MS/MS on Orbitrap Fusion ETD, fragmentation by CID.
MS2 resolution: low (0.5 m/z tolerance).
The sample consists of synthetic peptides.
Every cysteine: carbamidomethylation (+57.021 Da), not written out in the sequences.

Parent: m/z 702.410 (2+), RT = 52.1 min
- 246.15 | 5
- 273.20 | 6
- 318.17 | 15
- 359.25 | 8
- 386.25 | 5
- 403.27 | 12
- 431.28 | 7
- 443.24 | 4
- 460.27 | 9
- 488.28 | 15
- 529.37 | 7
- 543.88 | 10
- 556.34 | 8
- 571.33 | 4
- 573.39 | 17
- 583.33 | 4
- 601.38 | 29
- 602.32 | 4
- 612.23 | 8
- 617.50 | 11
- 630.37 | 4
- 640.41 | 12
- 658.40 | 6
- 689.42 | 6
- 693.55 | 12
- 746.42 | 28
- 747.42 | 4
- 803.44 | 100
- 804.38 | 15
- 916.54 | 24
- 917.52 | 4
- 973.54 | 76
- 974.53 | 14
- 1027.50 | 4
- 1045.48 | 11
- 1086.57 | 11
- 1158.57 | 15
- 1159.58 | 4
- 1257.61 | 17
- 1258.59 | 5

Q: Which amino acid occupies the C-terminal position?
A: It is lysine (K).

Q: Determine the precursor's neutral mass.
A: 1402.805 Da, the result of (m/z minus 1.00728) times 2.

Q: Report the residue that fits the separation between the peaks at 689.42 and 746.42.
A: The distance between the peaks is 57.00, which fits the residue mass of glycine (G), 57.02.

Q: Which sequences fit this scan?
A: LGFLGLGGCGLIVK - firm

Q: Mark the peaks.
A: y2 246.15; y3 359.25; y5 529.37; y6 689.42; y7 746.42; y8 803.44; y9 916.54; y10 973.54; y11 1086.57; y11^2+ 543.88; y12^2+ 617.50; b3 318.17; b4 431.28; b5 488.28; b6 601.38; b7 658.40; b11 1045.48; b12 1158.57; b13 1257.61; b6-18 583.33; b7-18 640.41; b11-18 1027.50; a4 403.27; a5 460.27; a6 573.39; a7 630.37; prec-18^2+ 693.55; b6 isotope 602.32; y7 isotope 747.42; y8 isotope 804.38; y9 isotope 917.52; y10 isotope 974.53; b12 isotope 1159.58; b13 isotope 1258.59

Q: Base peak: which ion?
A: Ion: y8. m/z: 803.44. Corresponds to the last 8 residues (GGCGLIVK), charge 1+.